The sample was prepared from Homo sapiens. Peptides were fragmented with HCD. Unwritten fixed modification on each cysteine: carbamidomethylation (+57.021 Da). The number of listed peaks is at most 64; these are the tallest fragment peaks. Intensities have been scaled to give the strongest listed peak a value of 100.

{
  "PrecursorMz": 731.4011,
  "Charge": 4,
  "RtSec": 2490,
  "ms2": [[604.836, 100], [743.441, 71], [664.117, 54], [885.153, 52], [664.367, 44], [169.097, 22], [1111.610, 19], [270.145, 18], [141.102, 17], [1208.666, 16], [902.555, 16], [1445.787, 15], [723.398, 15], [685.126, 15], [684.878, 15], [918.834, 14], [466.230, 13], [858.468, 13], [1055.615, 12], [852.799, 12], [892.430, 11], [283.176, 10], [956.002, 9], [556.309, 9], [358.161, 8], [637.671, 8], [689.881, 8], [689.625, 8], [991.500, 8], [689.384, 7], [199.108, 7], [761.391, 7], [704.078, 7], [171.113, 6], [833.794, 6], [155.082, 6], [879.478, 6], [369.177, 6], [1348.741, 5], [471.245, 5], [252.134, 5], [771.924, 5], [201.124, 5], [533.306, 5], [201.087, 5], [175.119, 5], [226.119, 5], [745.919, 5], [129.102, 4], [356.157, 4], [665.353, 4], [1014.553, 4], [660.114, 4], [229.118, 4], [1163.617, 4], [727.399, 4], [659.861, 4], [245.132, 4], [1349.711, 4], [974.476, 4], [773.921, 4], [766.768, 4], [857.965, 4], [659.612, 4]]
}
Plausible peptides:
1. APTPGSNSTPGLRPVPGKPPGVDPLASSLR - good, 90%
Monoisotopic mass: 2921.5723 Da; Intensity explained: 72%; Bond coverage: 14 of 29; Protein's organism: Homo sapiens; Neutral mass: 2921.575 Da
Assignments:
141.102: a2
155.082: PG internal
169.097: b2
171.113: GL internal
175.119: y1
199.108: PT internal
201.124: SL internal
252.134: b3-H2O
270.145: b3
283.176: PGK internal
356.157: PGSN internal
369.177: PGVD internal
466.230: PPGVD internal
533.306: y5
556.309: y11++
604.836: y12++
664.117: y27++++
664.367: y27++++ 13C
704.078: y21+++
743.441: y7
745.919: y15++
766.768: y23+++
833.794: y25+++
852.799: y26+++
857.965: b18++
858.468: y8
885.153: y27+++
918.834: y28+++
1014.553: y10
1055.615: y21++
1111.610: y11
1208.666: y12